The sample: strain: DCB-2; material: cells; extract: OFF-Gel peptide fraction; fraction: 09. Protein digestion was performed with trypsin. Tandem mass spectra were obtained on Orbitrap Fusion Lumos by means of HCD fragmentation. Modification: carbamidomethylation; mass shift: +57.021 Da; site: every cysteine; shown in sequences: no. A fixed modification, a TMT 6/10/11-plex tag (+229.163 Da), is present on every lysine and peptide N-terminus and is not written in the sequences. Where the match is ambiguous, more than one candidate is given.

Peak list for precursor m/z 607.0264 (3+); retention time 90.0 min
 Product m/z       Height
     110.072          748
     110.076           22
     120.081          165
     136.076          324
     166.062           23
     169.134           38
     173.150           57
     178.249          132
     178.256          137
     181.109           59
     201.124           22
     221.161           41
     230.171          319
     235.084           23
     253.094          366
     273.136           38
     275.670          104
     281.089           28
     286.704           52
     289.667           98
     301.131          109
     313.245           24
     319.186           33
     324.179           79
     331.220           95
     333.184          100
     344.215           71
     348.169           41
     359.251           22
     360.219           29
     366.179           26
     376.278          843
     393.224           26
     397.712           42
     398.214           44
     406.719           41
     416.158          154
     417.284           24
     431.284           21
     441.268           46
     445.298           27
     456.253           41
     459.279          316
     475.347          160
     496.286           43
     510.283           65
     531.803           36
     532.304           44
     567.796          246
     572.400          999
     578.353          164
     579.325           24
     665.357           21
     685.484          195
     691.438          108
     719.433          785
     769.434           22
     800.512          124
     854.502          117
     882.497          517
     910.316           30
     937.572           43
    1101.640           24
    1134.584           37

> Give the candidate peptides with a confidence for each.
TQFLYHDLPVK
Posterior probability: 99%
Runners-up: -

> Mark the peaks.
{"y_3": 572.400, "y_1": 376.278, "b_4": 719.433, "imm. H": 110.072, "b_5": 882.497, "HD internal": 253.094, "imm. Y": 136.076, "tag ion": 230.171, "b_2": 459.279, "b_7++": 567.796, "y_4": 685.484, "imm. F": 120.081, "a_3": 578.353, "y_2": 475.347, "YHD internal": 416.158, "y_5": 800.512, "a_5": 854.502, "YH internal": 301.131, "a_4": 691.438, "b_1": 331.220, "b_6++": 510.283, "y_3++": 286.704, "b_2-H2O": 441.268, "y_6": 937.572, "YH-CO internal": 273.136, "b_7": 1134.584, "HDL internal": 366.179, "y_1-NH3": 359.251, "a_2": 431.284}

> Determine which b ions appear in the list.
b1, b2, b4, b5, b6 and b7.

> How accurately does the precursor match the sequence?
The calculated m/z equals 607.0221; accordingly, the error equals +7.0 ppm.

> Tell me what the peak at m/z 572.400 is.
Identity of m/z 572.400: y_3 - the last 3 residues (PVK), charge 1+.

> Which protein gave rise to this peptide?
Hydrogenase, Fe-only (Dhaf_2037, B8FRF9), residues 448 to 458.